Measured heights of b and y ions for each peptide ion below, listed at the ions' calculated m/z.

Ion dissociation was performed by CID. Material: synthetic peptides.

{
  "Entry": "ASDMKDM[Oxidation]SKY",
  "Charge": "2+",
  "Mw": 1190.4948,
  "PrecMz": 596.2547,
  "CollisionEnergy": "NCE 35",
  "ms2": [
  {"mz": 182.08, "intensity": 6, "ion": "y_1"},
  {"mz": 274.10, "intensity": 43, "ion": "b_3"},
  {"mz": 310.18, "intensity": 14, "ion": "y_2"},
  {"mz": 330.14, "intensity": 2, "ion": "y_5 2+"},
  {"mz": 397.21, "intensity": 13, "ion": "y_3"},
  {"mz": 398.15, "intensity": 4, "ion": "b_7 2+"},
  {"mz": 405.14, "intensity": 14, "ion": "b_4"},
  {"mz": 459.71, "intensity": 100, "ion": "y_7 2+"},
  {"mz": 505.72, "intensity": 60, "ion": "b_9 2+"},
  {"mz": 517.22, "intensity": 54, "ion": "y_8 2+"},
  {"mz": 533.24, "intensity": 12, "ion": "b_5"},
  {"mz": 544.24, "intensity": 41, "ion": "y_4"},
  {"mz": 560.74, "intensity": 33, "ion": "y_9 2+"},
  {"mz": 648.27, "intensity": 48, "ion": "b_6"},
  {"mz": 659.27, "intensity": 49, "ion": "y_5"},
  {"mz": 787.37, "intensity": 44, "ion": "y_6"},
  {"mz": 795.30, "intensity": 25, "ion": "b_7"},
  {"mz": 882.33, "intensity": 52, "ion": "b_8"},
  {"mz": 918.41, "intensity": 23, "ion": "y_7"},
  {"mz": 1010.43, "intensity": 15, "ion": "b_9"},
  {"mz": 1033.43, "intensity": 18, "ion": "y_8"},
  {"mz": 1120.46, "intensity": 1, "ion": "y_9"}
]
}

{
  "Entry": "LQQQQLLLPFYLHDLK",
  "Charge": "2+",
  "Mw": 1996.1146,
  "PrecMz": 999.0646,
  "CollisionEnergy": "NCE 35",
  "ms2": [
  {"mz": 370.21, "intensity": 2, "ion": "b_3"},
  {"mz": 375.22, "intensity": 2, "ion": "y_3"},
  {"mz": 498.27, "intensity": 3, "ion": "b_4"},
  {"mz": 512.28, "intensity": 5, "ion": "y_4"},
  {"mz": 573.32, "intensity": 1, "ion": "y_9 2+"},
  {"mz": 625.37, "intensity": 4, "ion": "y_5"},
  {"mz": 626.33, "intensity": 4, "ion": "b_5"},
  {"mz": 686.41, "intensity": 1, "ion": "y_11 2+"},
  {"mz": 739.41, "intensity": 5, "ion": "b_6"},
  {"mz": 750.43, "intensity": 1, "ion": "y_12 2+"},
  {"mz": 788.43, "intensity": 6, "ion": "y_6"},
  {"mz": 811.96, "intensity": 1, "ion": "b_13 2+"},
  {"mz": 814.46, "intensity": 1, "ion": "y_13 2+"},
  {"mz": 852.49, "intensity": 12, "ion": "b_7"},
  {"mz": 878.49, "intensity": 3, "ion": "y_14 2+"},
  {"mz": 926.01, "intensity": 1, "ion": "b_15 2+"},
  {"mz": 935.50, "intensity": 4, "ion": "y_7"},
  {"mz": 942.52, "intensity": 1, "ion": "y_15 2+"},
  {"mz": 965.58, "intensity": 21, "ion": "b_8"},
  {"mz": 1032.55, "intensity": 100, "ion": "y_8"},
  {"mz": 1062.63, "intensity": 1, "ion": "b_9"},
  {"mz": 1145.64, "intensity": 39, "ion": "y_9"},
  {"mz": 1209.70, "intensity": 1, "ion": "b_10"},
  {"mz": 1258.72, "intensity": 24, "ion": "y_10"},
  {"mz": 1371.80, "intensity": 12, "ion": "y_11"},
  {"mz": 1372.76, "intensity": 11, "ion": "b_11"},
  {"mz": 1485.85, "intensity": 2, "ion": "b_12"},
  {"mz": 1499.86, "intensity": 5, "ion": "y_12"},
  {"mz": 1622.91, "intensity": 2, "ion": "b_13"},
  {"mz": 1627.92, "intensity": 2, "ion": "y_13"},
  {"mz": 1737.93, "intensity": 5, "ion": "b_14"},
  {"mz": 1755.98, "intensity": 1, "ion": "y_14"},
  {"mz": 1851.02, "intensity": 1, "ion": "b_15"}
]
}

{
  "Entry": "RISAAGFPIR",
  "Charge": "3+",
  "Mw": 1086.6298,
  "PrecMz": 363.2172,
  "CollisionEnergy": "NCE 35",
  "ms2": [
  {"mz": 175.12, "intensity": 2, "ion": "y_1"},
  {"mz": 179.12, "intensity": 1, "ion": "b_3 2+"},
  {"mz": 193.13, "intensity": 17, "ion": "y_3 2+"},
  {"mz": 250.15, "intensity": 4, "ion": "b_5 2+"},
  {"mz": 266.67, "intensity": 6, "ion": "y_4 2+"},
  {"mz": 270.19, "intensity": 1, "ion": "b_2"},
  {"mz": 278.66, "intensity": 5, "ion": "b_6 2+"},
  {"mz": 288.20, "intensity": 3, "ion": "y_2"},
  {"mz": 295.18, "intensity": 7, "ion": "y_5 2+"},
  {"mz": 330.70, "intensity": 2, "ion": "y_6 2+"},
  {"mz": 352.20, "intensity": 100, "ion": "b_7 2+"},
  {"mz": 357.22, "intensity": 8, "ion": "b_3"},
  {"mz": 366.21, "intensity": 1, "ion": "y_7 2+"},
  {"mz": 385.26, "intensity": 86, "ion": "y_3"},
  {"mz": 400.72, "intensity": 1, "ion": "b_8 2+"},
  {"mz": 409.73, "intensity": 1, "ion": "y_8 2+"},
  {"mz": 428.26, "intensity": 6, "ion": "b_4"},
  {"mz": 457.27, "intensity": 1, "ion": "b_9 2+"},
  {"mz": 466.27, "intensity": 1, "ion": "y_9 2+"},
  {"mz": 499.30, "intensity": 10, "ion": "b_5"},
  {"mz": 532.32, "intensity": 5, "ion": "y_4"},
  {"mz": 556.32, "intensity": 25, "ion": "b_6"},
  {"mz": 589.35, "intensity": 6, "ion": "y_5"},
  {"mz": 660.38, "intensity": 1, "ion": "y_6"},
  {"mz": 703.39, "intensity": 8, "ion": "b_7"},
  {"mz": 800.44, "intensity": 1, "ion": "b_8"}
]
}

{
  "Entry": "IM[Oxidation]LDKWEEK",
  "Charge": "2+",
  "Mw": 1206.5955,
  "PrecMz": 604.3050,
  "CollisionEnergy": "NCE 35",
  "ms2": [
  {"mz": 261.13, "intensity": 30, "ion": "b_2"},
  {"mz": 276.16, "intensity": 32, "ion": "y_2"},
  {"mz": 296.14, "intensity": 1, "ion": "y_4 2+"},
  {"mz": 309.17, "intensity": 1, "ion": "b_5 2+"},
  {"mz": 360.19, "intensity": 1, "ion": "y_5 2+"},
  {"mz": 374.21, "intensity": 8, "ion": "b_3"},
  {"mz": 402.21, "intensity": 2, "ion": "b_6 2+"},
  {"mz": 405.20, "intensity": 4, "ion": "y_3"},
  {"mz": 417.70, "intensity": 1, "ion": "y_6 2+"},
  {"mz": 466.73, "intensity": 1, "ion": "b_7 2+"},
  {"mz": 474.25, "intensity": 6, "ion": "y_7 2+"},
  {"mz": 489.24, "intensity": 26, "ion": "b_4"},
  {"mz": 531.25, "intensity": 4, "ion": "b_8 2+"},
  {"mz": 547.76, "intensity": 72, "ion": "y_8 2+"},
  {"mz": 591.28, "intensity": 21, "ion": "y_4"},
  {"mz": 617.33, "intensity": 4, "ion": "b_5"},
  {"mz": 719.37, "intensity": 40, "ion": "y_5"},
  {"mz": 803.41, "intensity": 7, "ion": "b_6"},
  {"mz": 834.40, "intensity": 30, "ion": "y_6"},
  {"mz": 932.45, "intensity": 71, "ion": "b_7"},
  {"mz": 947.48, "intensity": 100, "ion": "y_7"},
  {"mz": 1061.50, "intensity": 23, "ion": "b_8"},
  {"mz": 1094.52, "intensity": 3, "ion": "y_8"}
]
}